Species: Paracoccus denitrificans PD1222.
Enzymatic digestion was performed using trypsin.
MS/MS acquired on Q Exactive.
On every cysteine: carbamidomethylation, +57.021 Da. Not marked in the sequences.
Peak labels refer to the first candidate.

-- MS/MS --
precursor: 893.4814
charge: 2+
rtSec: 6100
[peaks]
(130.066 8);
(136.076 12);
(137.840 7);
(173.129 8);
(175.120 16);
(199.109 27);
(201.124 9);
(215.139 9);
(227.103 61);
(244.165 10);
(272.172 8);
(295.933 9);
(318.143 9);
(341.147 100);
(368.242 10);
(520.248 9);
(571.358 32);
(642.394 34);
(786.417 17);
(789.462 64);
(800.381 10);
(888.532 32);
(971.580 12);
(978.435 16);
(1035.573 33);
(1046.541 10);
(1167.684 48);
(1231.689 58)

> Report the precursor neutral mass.
The value is 1784.948 Da, the product of (m/z − 1.00728) and 2.

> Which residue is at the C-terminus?
Arginine, symbol R.

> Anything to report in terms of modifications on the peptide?
Yes, it bears oxidation on M8.

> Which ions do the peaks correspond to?
175.120 y1, 199.109 internal-TP, 215.139 b2, 227.103 internal-PE, 341.147 internal-PEN, 571.358 y5, 642.394 y6, 786.417 y14^2+, 789.462 y7, 888.532 y8, 1035.573 y9, 1167.684 y11-CH4SO, 1231.689 y11

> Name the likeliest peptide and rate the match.
  LTPENPVM[Oxidation]VFAPSVLR 99%

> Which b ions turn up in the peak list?
b2.